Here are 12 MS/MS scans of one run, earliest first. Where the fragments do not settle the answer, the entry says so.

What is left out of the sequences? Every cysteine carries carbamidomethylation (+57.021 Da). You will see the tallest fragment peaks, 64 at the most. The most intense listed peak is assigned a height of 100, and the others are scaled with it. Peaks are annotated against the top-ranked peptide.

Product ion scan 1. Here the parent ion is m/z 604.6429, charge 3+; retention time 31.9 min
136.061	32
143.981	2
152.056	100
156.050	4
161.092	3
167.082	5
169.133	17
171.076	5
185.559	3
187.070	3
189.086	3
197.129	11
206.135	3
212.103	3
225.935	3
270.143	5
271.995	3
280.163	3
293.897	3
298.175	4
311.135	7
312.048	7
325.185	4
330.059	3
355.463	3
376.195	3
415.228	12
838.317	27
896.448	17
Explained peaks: no assignments
Best match: unassigned

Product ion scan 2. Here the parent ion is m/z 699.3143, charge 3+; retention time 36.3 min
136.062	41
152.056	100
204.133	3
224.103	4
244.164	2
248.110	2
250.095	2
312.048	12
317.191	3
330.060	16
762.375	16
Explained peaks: 204.13 -> y2
Best match: [+42.0106]-MERSGQRVTTWDCDQGK
Conf.: 0.35

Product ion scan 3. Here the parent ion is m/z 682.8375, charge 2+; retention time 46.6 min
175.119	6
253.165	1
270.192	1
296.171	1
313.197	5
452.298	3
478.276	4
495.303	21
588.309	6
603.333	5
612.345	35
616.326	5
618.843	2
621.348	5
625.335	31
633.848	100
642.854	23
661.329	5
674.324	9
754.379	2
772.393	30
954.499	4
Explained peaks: no assignments
Best match: unidentified

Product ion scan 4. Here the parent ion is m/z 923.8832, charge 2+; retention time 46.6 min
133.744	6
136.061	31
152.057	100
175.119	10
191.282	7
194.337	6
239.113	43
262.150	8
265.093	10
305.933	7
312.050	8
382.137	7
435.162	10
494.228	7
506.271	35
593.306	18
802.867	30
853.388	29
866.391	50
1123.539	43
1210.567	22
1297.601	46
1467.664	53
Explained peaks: no assignments
Best match: unknown

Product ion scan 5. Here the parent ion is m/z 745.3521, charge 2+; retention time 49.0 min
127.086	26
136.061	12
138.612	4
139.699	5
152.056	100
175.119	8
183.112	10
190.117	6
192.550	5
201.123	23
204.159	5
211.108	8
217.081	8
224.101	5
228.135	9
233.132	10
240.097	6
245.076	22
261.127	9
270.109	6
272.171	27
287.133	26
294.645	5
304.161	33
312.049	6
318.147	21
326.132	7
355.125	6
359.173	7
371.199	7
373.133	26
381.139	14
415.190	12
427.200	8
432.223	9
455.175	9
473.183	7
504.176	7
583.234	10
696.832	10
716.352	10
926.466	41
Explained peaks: no assignments
Best match: not identified

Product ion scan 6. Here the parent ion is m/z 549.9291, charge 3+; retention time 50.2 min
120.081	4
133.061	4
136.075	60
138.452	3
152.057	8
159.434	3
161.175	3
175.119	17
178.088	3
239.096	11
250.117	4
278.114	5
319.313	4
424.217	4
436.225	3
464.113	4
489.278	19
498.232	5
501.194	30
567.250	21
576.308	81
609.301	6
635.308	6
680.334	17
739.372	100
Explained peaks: 175.12 -> y1, 489.28 -> y4, 576.31 -> y5, 739.37 -> y6, 136.08 -> Y immonium
Best match: LS[+79.9663]SATANALYSSNLR
Conf.: 0.35
Alternative assignments: LSS[+79.9663]ATANALYSSNLR (0.30); LSSAT[+79.9663]ANALYSSNLR (0.25)

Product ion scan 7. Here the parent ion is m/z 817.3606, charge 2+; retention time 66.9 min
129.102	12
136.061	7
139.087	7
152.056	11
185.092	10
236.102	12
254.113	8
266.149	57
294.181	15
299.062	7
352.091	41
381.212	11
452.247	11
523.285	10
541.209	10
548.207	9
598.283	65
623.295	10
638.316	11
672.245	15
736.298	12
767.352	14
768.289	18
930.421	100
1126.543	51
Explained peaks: no assignments
Best match: none found

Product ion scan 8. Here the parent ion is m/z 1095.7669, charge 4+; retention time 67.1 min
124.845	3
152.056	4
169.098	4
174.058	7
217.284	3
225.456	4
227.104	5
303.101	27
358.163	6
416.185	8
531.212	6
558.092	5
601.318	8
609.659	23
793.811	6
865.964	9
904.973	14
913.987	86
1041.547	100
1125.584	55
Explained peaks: 601.32 -> y5, 913.99 -> y17 2+, 609.66 -> y17 3+, 1041.55 -> y20 2+, 1125.58 -> y22 2+, 174.06 -> b1, 303.10 -> b2, 416.19 -> b3, 531.21 -> b4, 904.97 -> y17-H2O 2+, 169.10 -> int(PA), 227.10 -> int(PE), 358.16 -> int(ELD)
Best match: [+42.0106]-MELDLS[+79.9663]PPHLSSSPEDLCPAPGTPPGTPRPPDTPLPEEVK
Conf.: 0.30
Alternative assignments: [+42.0106]-MELDLSPPHLSSS[+79.9663]PEDLCPAPGTPPGTPRPPDTPLPEEVK (0.20); [+42.0106]-MELDLSPPHLSS[+79.9663]SPEDLCPAPGTPPGTPRPPDTPLPEEVK (0.05)

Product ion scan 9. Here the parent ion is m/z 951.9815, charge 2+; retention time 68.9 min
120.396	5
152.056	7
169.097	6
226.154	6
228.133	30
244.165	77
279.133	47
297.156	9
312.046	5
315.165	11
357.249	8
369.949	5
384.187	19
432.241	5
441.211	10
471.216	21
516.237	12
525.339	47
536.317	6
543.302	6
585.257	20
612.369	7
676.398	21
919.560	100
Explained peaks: no assignments
Best match: not identified

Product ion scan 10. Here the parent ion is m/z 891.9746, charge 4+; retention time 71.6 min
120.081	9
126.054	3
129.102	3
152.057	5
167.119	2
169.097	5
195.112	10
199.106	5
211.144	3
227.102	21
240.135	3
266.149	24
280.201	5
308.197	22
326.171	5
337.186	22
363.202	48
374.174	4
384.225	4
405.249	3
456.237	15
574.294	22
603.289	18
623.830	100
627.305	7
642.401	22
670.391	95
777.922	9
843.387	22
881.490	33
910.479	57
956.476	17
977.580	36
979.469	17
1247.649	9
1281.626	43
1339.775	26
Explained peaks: no assignments
Best match: no reliable match

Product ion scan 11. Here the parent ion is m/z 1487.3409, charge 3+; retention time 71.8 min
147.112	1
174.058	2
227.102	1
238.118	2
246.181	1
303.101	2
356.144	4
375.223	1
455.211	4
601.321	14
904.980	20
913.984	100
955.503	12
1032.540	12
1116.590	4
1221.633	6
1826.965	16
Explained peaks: 147.11 -> y1, 246.18 -> y2, 375.22 -> y3, 601.32 -> y5, 1221.63 -> y11, 1826.97 -> y17, 913.98 -> y17 2+, 174.06 -> b1, 303.10 -> b2, 904.98 -> y17-H2O 2+, 955.50 -> y18-H3PO4 2+, 1032.54 -> y20-H3PO4 2+, 1116.59 -> y22-H3PO4 2+, 227.10 -> int(PE), 356.14 -> int(PEE), 455.21 -> int(PEDL)
Best match: [+42.0106]-MELDLS[+79.9663]PPHLSSSPEDLCPAPGT[+79.9663]PPGTPRPPDTPLPEEVK
Conf.: 0.35
Alternative assignments: [+42.0106]-MELDLSPPHLSSS[+79.9663]PEDLCPAPGT[+79.9663]PPGTPRPPDTPLPEEVK (0.35); [+42.0106]-MELDLSPPHLS[+79.9663]SSPEDLCPAPGT[+79.9663]PPGTPRPPDTPLPEEVK (0.10); [+42.0106]-MELDLSPPHLSS[+79.9663]SPEDLCPAPGT[+79.9663]PPGTPRPPDTPLPEEVK (0.10)

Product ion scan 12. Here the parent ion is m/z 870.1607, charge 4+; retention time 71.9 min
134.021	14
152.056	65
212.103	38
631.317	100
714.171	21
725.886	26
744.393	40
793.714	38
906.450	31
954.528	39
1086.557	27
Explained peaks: 631.32 -> y7, 744.39 -> y8, 954.53 -> y10, 725.89 -> y15 2+, 906.45 -> b8, 212.10 -> int(PN)
Best match: RATSLPS[+79.9663]IPNPFPELCS[+79.9663]PPSQSPILGGPSSAR
Conf.: 0.25
Alternative assignments: RATS[+79.9663]LPSIPNPFPELCS[+79.9663]PPSQSPILGGPSSAR (0.15); RAT[+79.9663]SLPSIPNPFPELCS[+79.9663]PPSQSPILGGPSSAR (0.10)

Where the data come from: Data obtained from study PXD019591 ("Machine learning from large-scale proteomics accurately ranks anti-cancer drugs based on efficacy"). Sampled organism(s): Homo sapiens. Conditions of this sample: material: cancer cell line. Protein digestion was performed with trypsin. Source instrument: Q Exactive Plus.